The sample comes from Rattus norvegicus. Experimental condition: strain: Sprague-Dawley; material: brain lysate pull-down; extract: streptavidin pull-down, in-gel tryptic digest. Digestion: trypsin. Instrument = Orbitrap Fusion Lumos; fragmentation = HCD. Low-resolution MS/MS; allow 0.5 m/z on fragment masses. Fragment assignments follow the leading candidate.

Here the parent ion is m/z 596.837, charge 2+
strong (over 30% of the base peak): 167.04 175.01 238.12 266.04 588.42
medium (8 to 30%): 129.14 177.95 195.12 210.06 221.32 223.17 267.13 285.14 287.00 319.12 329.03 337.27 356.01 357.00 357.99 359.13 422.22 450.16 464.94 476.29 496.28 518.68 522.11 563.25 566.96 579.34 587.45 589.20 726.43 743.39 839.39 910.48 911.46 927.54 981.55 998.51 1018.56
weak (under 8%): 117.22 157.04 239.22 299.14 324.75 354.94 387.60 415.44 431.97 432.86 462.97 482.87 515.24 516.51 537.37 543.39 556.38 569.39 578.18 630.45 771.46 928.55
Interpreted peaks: 175.01 y1 +R | 287.00 y5²⁺ | 743.39 y7 +LG | 927.54 y9 +AL | 998.51 y10 +A | 266.04 b2 +H[Carbamidomethyl]A | 450.16 b4 +AL | 563.25 b5 +L | 1018.56 b10 | 157.04 y1-H2O | 839.39 y8-NH3 | 910.48 y9-NH3 | 319.12 b3-H2O | 167.04 a1 | 238.12 a2 | 422.22 a4 | 911.46 y9-NH3 isotope | 928.55 y9 isotope
Likeliest peptide: H[Carbamidomethyl]AALLGGGQRR (confidence 65%); [Carbamidomethyl]-HAALLGGGQRR (confidence 25%)
The peaks do not settle the modification site.
Source protein: Propionyl-CoA carboxylase beta chain, mitochondrial (Pccb, P07633)
Position in protein: 46-56
Neutral mass: 1191.659 Da